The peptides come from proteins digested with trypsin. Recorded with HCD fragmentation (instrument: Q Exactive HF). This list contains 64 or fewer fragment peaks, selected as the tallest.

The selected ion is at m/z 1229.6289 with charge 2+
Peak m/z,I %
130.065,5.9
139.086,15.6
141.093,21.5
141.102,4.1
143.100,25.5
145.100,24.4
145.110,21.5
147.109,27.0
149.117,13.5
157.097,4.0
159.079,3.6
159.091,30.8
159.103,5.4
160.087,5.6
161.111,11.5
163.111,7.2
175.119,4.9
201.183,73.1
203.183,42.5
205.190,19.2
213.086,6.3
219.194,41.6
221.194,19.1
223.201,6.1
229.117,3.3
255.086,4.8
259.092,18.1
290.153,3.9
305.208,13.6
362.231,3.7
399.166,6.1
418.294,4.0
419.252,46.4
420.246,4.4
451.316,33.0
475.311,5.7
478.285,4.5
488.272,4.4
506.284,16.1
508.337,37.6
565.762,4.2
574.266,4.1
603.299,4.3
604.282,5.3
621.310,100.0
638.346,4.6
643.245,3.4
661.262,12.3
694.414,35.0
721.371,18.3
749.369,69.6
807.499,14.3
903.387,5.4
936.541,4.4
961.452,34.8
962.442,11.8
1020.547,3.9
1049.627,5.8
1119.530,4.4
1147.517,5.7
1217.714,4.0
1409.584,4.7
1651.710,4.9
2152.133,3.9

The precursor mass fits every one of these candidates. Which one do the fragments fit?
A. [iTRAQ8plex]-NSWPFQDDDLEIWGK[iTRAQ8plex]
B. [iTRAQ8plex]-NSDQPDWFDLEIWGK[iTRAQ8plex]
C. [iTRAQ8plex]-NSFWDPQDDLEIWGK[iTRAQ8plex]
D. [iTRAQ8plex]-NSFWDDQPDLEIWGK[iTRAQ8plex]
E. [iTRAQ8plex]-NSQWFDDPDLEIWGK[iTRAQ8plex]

Answer: B
Matches among the b and y ions: 8 for A, 12 for B, 8 for C, 8 for D and 8 for E.

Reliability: very strong
Assigned peaks: 159.091: W immonium, 213.086: int PD, 229.117: int DL, 305.208: whole tag, 399.166: int PDW, 419.252: b(1), 451.316: y(1), 478.285: a(2), 488.272: b(2)-H2O, 506.284: b(2), 508.337: y(2), 603.299: b(3)-H2O, 604.282: b(3)-NH3, 621.310: b(3), 661.262: int PDWFD, 694.414: y(3), 721.371: a(4), 749.369: b(4), 807.499: y(4), 936.541: y(5), 961.452: b(6), 1049.627: y(6), 1119.530: a(7), 1147.517: b(7)